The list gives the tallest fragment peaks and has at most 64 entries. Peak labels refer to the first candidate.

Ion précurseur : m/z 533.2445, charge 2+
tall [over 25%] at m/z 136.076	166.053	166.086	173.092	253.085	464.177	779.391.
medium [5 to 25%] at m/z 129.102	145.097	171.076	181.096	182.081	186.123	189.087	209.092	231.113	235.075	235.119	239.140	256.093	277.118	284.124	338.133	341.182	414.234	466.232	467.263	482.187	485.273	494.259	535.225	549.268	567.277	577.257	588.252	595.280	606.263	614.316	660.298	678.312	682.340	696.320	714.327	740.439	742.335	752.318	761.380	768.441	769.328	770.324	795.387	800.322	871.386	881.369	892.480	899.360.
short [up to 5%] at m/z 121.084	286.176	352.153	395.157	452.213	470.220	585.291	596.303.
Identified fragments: 166.053: y1 | 189.087: y2-CH4SO | 209.092: b2-H2O | 235.075: y2-H2O | 253.085: y2 | 284.124: PEG internal | 338.133: b3-H2O | 352.153: y3 | 395.157: b4-H2O | 482.187: b5-H2O | 585.291: PEGSIT internal | 595.280: b6-H2O | 696.320: b7-H2O | 714.327: b7 | 795.387: b8-H2O
Peptide call: EPEGSITVSM[Oxidation] [90%]
Modified residues: oxidation on M10; Mass error: +4.6 ppm; Organism: Homo sapiens; Precursor neutral mass: 1064.474 Da

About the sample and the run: This one is from Homo sapiens. The samples were not digested with a protease. What were the spectra measured on? Q Exactive.